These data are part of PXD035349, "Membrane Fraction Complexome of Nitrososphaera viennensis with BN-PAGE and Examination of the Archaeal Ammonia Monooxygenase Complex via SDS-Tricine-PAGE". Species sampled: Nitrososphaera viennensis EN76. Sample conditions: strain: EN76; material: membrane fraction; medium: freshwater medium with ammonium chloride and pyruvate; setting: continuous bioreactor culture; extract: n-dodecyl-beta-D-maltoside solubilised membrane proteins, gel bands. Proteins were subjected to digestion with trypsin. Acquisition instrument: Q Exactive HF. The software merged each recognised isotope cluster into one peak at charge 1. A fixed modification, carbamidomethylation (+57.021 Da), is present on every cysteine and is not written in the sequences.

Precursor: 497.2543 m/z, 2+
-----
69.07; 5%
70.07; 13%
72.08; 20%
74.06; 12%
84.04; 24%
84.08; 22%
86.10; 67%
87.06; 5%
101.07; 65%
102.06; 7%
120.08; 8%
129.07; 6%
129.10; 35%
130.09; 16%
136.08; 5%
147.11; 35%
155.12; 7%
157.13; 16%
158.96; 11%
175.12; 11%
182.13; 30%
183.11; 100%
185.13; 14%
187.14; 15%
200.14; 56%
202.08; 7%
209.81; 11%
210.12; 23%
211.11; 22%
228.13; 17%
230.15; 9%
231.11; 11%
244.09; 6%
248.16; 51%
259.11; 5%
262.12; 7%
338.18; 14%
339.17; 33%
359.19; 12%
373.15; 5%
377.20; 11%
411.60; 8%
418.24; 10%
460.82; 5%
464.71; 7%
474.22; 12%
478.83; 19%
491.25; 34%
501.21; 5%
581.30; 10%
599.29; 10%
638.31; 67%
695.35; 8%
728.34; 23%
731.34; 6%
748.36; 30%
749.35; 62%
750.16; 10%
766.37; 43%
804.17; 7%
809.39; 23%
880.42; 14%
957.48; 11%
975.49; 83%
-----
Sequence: QVQFNETK, high, 99%
PTMs: none; Elemental formula: C43H68N12O15; Calculated mass: 992.4927 Da; Error: +1.3 ppm; Share of listed intensity explained: 59%; Bond coverage: 6 of 7; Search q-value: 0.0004; Protein: PEFG-CTERM sorting domain-containing protein (NVIE_022810, A0A060HTW6); Residues: 205-212; Observed mass: 992.494 Da; Order not fixed by the main ion series: Q1-V2
Peak identities: [(638.31, "y5"), (101.07, "a1"), (749.35, "y6-NH3"), (200.14, "a2"), (248.16, "y2"), (766.37, "y6"), (129.10, "y1-H2O"), (147.11, "y1"), (491.25, "y4"), (339.17, "b3-NH3"), (748.36, "y6-H2O"), (84.04, "Imm-E-H2O"), (210.12, "b2-H2O"), (728.34, "b6-H2O"), (211.11, "b2-NH3"), (84.08, "Imm-K-NH3"), (72.08, "Imm-V"), (228.13, "b2"), (130.09, "y1-NH3"), (338.18, "b3-H2O"), (74.06, "Imm-T"), (359.19, "y3-H2O"), (474.22, "y4-NH3"), (377.20, "y3"), (599.29, "b5-H2O"), (230.15, "y2-H2O"), (120.08, "Imm-F"), (262.12, "int(FN)"), (102.06, "Imm-E"), (244.09, "int(NE)"), (87.06, "Imm-N")]